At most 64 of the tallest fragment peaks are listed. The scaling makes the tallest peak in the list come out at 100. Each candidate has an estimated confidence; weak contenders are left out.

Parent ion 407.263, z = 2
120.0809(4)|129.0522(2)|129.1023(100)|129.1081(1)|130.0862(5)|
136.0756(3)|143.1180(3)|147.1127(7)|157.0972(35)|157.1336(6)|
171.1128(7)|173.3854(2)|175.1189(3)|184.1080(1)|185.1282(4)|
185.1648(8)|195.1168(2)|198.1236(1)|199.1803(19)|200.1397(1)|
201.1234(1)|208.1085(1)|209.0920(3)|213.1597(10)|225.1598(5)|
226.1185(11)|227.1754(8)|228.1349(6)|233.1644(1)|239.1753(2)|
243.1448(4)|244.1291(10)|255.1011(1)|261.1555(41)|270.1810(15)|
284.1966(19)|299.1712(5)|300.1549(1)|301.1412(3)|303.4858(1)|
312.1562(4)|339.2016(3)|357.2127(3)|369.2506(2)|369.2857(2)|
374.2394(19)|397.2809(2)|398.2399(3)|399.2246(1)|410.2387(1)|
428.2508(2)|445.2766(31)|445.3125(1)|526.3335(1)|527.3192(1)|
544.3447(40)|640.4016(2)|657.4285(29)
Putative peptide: (carb)-ILVALNK
How sure: 80%
Other contenders: (carb)-IIVAINK [10%]
Leucine and isoleucine cannot be told apart here.
Assignments for the first candidate: 147.1127 -> y1; 261.1555 -> y2; 374.2394 -> y3; 445.2766 -> y4; 544.3447 -> y5; 657.4285 -> y6; 157.0972 -> b1; 270.1810 -> b2; 369.2506 -> b3; 130.0862 -> y1-NH3; 243.1448 -> y2-H2O; 244.1291 -> y2-NH3; 357.2127 -> y3-NH3; 428.2508 -> y4-NH3; 527.3192 -> y5-NH3; 640.4016 -> y6-NH3; 129.1023 -> a1; 143.1180 -> internal-VA-CO; 157.1336 -> internal-AL-CO; 171.1128 -> internal-VA; 185.1282 -> internal-AL; 185.1648 -> internal-LV-CO; 200.1397 -> internal-LN-CO; 213.1597 -> internal-LV; 228.1349 -> internal-LN; 284.1966 -> internal-LVA; 299.1712 -> internal-ALN; 397.2809 -> internal-LVAL; 398.2399 -> internal-VALN

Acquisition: Label-free metaproteomics of stool microbes from healthy volunteers and ulcerative colitis patients, run in parallel with 16S rRNA sequencing, to find proteins differing between the groups. A subset of samples was also enriched with a biotinylated fluorophosphonate probe to profile active serine hydrolases. Sample details: organism: human gut microbiota; material: fecal microbes (stool). Proteins were digested with trypsin. Instrument and fragmentation method: Orbitrap Fusion, HCD.